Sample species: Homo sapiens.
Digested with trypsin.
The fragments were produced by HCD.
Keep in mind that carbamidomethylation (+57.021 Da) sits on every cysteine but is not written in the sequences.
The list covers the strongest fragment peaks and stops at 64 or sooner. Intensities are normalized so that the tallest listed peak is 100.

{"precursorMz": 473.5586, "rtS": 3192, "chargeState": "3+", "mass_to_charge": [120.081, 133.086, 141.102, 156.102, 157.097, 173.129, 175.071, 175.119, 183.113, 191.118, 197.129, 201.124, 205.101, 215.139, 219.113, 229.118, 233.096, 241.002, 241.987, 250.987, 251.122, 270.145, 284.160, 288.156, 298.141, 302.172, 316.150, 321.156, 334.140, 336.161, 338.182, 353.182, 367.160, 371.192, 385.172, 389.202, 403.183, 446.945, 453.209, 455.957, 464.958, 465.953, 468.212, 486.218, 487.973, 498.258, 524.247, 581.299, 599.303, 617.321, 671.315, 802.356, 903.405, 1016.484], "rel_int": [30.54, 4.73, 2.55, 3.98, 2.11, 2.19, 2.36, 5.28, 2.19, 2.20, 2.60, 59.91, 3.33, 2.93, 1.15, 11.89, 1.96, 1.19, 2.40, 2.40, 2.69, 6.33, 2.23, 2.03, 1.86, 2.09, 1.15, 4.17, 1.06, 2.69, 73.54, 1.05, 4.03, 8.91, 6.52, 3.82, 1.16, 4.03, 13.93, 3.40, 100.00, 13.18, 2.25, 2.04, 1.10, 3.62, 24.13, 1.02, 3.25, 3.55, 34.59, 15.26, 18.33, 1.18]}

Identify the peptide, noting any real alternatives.
DISSITMFADYR - high, 99%

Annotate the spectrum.
175.119 = y1; 338.182 = y2; 453.209 = y3; 524.247 = y4; 671.315 = y5; 336.161 = y5^2; 802.356 = y6; 903.405 = y7; 1016.484 = y8; 229.118 = b2; 316.150 = b3; 403.183 = b4; 321.156 = y2-NH3; 298.141 = b3-H2O; 385.172 = b4-H2O; 498.258 = b5-H2O; 599.303 = b6-H2O; 201.124 = a2; 288.156 = a3; 175.071 = int(SS); 191.118 = int(FA-CO); 197.129 = int(IT-H2O); 205.101 = int(TM-CO); 215.139 = int(IT); 219.113 = int(FA); 233.096 = int(TM); 284.160 = int(SIT-H2O); 302.172 = int(SIT); 334.140 = int(FAD); 389.202 = int(SSIT); 120.081 = imm. F

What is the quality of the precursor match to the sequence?
Since the calculated m/z is 473.5589, the error works out to -0.6 ppm.

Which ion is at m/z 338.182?
That peak, m/z 338.182, is y2: the last 2 residues (YR), charge 1+.

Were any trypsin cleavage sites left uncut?
None were missed.